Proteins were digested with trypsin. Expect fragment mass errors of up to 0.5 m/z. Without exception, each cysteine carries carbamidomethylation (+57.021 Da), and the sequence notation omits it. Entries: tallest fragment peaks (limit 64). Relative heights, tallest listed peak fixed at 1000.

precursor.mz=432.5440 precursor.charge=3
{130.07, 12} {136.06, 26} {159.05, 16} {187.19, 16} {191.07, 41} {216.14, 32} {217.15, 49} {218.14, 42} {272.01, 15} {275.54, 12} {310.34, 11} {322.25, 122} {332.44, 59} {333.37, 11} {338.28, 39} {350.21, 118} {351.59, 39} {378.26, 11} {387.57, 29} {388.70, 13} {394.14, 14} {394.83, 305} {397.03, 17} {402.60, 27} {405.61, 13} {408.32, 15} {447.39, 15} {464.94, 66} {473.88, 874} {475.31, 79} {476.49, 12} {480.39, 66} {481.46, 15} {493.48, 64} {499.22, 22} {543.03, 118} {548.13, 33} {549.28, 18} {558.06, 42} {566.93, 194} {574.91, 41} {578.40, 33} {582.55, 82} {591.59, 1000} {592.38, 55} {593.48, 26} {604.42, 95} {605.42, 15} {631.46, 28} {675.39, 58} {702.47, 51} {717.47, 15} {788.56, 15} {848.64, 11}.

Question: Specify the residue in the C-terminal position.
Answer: Arginine (R)

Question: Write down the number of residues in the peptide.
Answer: Number of residues: 10.

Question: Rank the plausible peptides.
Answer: YWSAIAEHYR
Certainty: confident, 99%

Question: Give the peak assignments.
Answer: 322.25 [a2+], 350.21 [b2+], 394.83 [y6++], 464.94 [y8-H2O++], 473.88 [y8++], 475.31 [y3+], 476.49 [y3+ iso1], 566.93 [y9++], 604.42 [y4+], 605.42 [y4+ iso1], 675.39 [y5+]